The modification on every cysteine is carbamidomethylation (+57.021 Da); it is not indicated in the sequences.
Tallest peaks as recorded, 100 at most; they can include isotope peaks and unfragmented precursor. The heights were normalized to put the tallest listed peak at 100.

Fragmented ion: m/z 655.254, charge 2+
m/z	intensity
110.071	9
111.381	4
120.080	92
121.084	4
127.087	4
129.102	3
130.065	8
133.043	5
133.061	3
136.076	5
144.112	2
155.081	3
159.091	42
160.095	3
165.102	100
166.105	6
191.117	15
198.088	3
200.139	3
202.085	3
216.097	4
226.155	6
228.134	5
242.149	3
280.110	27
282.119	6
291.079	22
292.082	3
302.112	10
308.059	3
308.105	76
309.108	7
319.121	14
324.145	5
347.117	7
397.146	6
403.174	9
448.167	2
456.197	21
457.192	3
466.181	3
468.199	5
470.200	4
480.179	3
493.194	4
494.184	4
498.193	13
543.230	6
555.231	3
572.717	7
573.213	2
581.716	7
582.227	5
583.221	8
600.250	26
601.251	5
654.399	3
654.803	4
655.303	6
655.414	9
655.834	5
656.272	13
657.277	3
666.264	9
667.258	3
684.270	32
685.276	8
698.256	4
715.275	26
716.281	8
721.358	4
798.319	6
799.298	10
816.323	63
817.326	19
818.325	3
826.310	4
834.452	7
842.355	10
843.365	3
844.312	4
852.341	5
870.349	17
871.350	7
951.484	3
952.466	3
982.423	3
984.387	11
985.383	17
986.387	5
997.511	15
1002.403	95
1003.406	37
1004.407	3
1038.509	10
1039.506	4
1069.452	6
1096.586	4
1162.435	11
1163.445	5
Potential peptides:
* FCWTDGSHWN (99%)
Theoretical neutral mass: 1308.4982 Da
Explained intensity: 62%
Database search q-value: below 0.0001
Protein: Proteoglycan 3 (PRG3, Q9Y2Y8)
Order not fixed by the main ion series: H8-W9
Fragment matches:
y1 133.061
y3 456.197
y4 543.230
y5 600.250
y6 715.275
y7 816.323
y8 1002.403
y9 1162.435
y9^2 581.716
b2 308.105
b3 494.184
y2-NH3 302.112
y5-NH3 583.221
y6-NH3 698.256
y7-H2O 798.319
y7-NH3 799.298
y8-H2O 984.387
y8-NH3 985.383
y8-NH3^2 493.194
y9-H2O^2 572.717
a2 280.110
internal-GSH 282.119
internal-CW-CO 319.121
internal-HW 324.145
internal-CW 347.117
internal-DGSH 397.146
internal-CWT 448.167
internal-GSHW 468.199
Imm-H 110.071
Imm-F 120.080
Imm-C(cam) 133.043
Imm-W 159.091
Imm-F isotope 121.084
Imm-W isotope 160.095
b2 isotope 309.108
y9-H2O^2 isotope 573.213
y5 isotope 601.251
y6 isotope 716.281
y7 isotope 817.326
y7 2nd isotope 818.325
y8-NH3 isotope 986.387
y8 isotope 1003.406
y8 2nd isotope 1004.407
y9 isotope 1163.445

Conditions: Species sampled: Homo sapiens. The sample: material: colon biopsy tissue; clinical group: severe ulcerative colitis; treatment: none (no infliximab history). Digestion protease: trypsin. Instrument: Orbitrap Exploris 480 (fragmentation by HCD).